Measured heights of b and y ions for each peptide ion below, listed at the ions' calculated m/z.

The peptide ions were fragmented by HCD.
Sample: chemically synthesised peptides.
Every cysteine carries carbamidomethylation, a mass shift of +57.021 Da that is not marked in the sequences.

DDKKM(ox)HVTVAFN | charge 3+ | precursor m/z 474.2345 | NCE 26
x=133.06 y=520 (y1+)
x=280.13 y=60 (y2+)
x=435.71 y=20 (b7++)
x=486.23 y=50 (b8++)
x=535.77 y=160 (b9++)
x=571.29 y=1000 (b10++)
x=644.82 y=520 (b11++)
x=870.41 y=20 (b7+)
x=1141.57 y=20 (b10+)

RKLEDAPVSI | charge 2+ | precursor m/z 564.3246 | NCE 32
x=132.10 y=250 (y1+)
x=219.13 y=1000 (y2+)
x=285.20 y=20 (b2+)
x=318.20 y=20 (y3+)
x=357.20 y=140 (b6++)
x=398.29 y=30 (b3+)
x=405.73 y=970 (b7++)
x=415.26 y=180 (y4+)
x=455.26 y=290 (b8++)
x=486.29 y=20 (y5+)
x=498.78 y=190 (b9++)
x=527.33 y=130 (b4+)
x=642.36 y=510 (b5+)
x=713.39 y=810 (b6+)
x=810.45 y=50 (b7+)
x=909.52 y=690 (b8+)
x=996.55 y=130 (b9+)

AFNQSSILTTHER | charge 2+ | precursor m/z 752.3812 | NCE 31
x=175.12 y=450 (y1+)
x=219.11 y=210 (b2+)
x=304.16 y=80 (y2+)
x=333.16 y=160 (b3+)
x=441.22 y=230 (y3+)
x=542.27 y=260 (y4+)
x=643.32 y=740 (y5+)
x=716.86 y=50 (y12++)
x=756.40 y=770 (y6+)
x=869.48 y=320 (y7+)
x=956.52 y=650 (y8+)
x=1043.55 y=1000 (y9+)
x=1171.61 y=180 (y10+)
x=1285.65 y=210 (y11+)

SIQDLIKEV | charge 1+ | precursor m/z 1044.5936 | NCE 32
x=201.12 y=120 (b2+)
x=329.18 y=200 (b3+)
x=375.22 y=500 (y3+)
x=444.21 y=1000 (b4+)
x=488.31 y=170 (y4+)
x=557.29 y=740 (b5+)
x=601.39 y=50 (y5+)
x=670.38 y=170 (b6+)
x=716.42 y=70 (y6+)
x=844.48 y=50 (y7+)
x=927.51 y=400 (b8+)

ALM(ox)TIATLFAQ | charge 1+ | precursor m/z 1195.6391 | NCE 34
x=147.08 y=180 (y1+)
x=185.13 y=164 (b2+)
x=218.11 y=180 (y2+)
x=332.16 y=623 (b3+)
x=365.18 y=115 (y3+)
x=433.21 y=1000 (b4+)
x=478.27 y=33 (y4+)
x=546.30 y=361 (b5+)
x=579.31 y=16 (y5+)
x=617.33 y=164 (b6+)
x=718.38 y=115 (b7+)
x=831.46 y=16 (b8+)

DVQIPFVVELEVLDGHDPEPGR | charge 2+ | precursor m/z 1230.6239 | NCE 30
x=175.12 y=20 (y1+)
x=215.10 y=190 (b2+)
x=329.19 y=160 (y3+)
x=343.16 y=1000 (b3+)
x=456.25 y=190 (b4+)
x=555.29 y=660 (y5+)
x=670.32 y=30 (y6+)
x=799.43 y=60 (b7+)
x=864.40 y=200 (y8+)
x=898.50 y=20 (b8+)
x=979.42 y=90 (y9+)
x=1003.00 y=600 (y18++)
x=1027.55 y=20 (b9+)
x=1059.55 y=70 (y19++)
x=1092.51 y=90 (y10+)
x=1115.06 y=20 (b20++)
x=1123.58 y=60 (y20++)
x=1191.58 y=60 (y11+)
x=1320.62 y=80 (y12+)
x=1433.70 y=60 (y13+)
x=1562.74 y=90 (y14+)
x=1661.81 y=100 (y15+)

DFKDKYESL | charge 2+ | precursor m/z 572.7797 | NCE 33
x=132.10 y=620 (y1+)
x=219.13 y=1000 (y2+)
x=263.10 y=170 (b2+)
x=348.18 y=70 (y3+)
x=391.20 y=100 (b3+)
x=441.73 y=500 (y7++)
x=463.72 y=140 (b7++)
x=506.22 y=280 (b4+)
x=507.23 y=230 (b8++)
x=511.24 y=100 (y4+)
x=515.27 y=570 (y8++)
x=634.32 y=150 (b5+)
x=639.33 y=230 (y5+)
x=754.36 y=900 (y6+)
x=797.38 y=150 (b6+)
x=882.46 y=990 (y7+)
x=926.43 y=320 (b7+)
x=1013.46 y=120 (b8+)

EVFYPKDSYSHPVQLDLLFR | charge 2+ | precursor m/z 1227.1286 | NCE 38
x=175.12 y=160 (y1+)
x=229.12 y=670 (b2+)
x=322.19 y=70 (y2+)
x=376.19 y=210 (b3+)
x=435.27 y=60 (y3+)
x=548.36 y=590 (y4+)
x=619.36 y=20 (y10++)
x=663.38 y=90 (y5+)
x=776.47 y=80 (y6+)
x=787.92 y=20 (y13++)
x=845.43 y=20 (y14++)
x=879.42 y=10 (b7+)
x=904.53 y=100 (y7+)
x=909.48 y=20 (y15++)
x=958.01 y=250 (y16++)
x=1003.59 y=70 (y8+)
x=1039.54 y=40 (y17++)
x=1100.65 y=1000 (y9+)
x=1237.71 y=200 (y10+)
x=1324.74 y=160 (y11+)
x=1487.80 y=40 (y12+)
x=1574.83 y=110 (y13+)
x=1689.86 y=20 (y14+)

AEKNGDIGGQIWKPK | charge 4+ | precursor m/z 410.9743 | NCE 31
x=147.11 y=180 (y1+)
x=201.09 y=150 (b2+)
x=244.17 y=1000 (y2+)
x=279.67 y=50 (y4++)
x=308.14 y=110 (b6++)
x=329.18 y=40 (b3+)
x=336.22 y=50 (y5++)
x=372.26 y=350 (y3+)
x=393.19 y=10 (b8++)
x=400.24 y=30 (y6++)
x=428.76 y=130 (y7++)
x=443.22 y=60 (b4+)
x=457.27 y=640 (y8++)
x=480.94 y=30 (y13+++)
x=500.25 y=40 (b5+)
x=513.81 y=120 (y9++)
x=542.28 y=70 (b11++)
x=558.34 y=780 (y4+)
x=571.32 y=20 (y10++)
x=599.83 y=30 (y11++)
x=615.27 y=580 (b6+)
x=656.85 y=30 (y12++)
x=671.42 y=440 (y5+)
x=728.36 y=20 (b7+)
x=799.48 y=30 (y6+)
x=856.50 y=50 (y7+)
x=913.53 y=120 (y8+)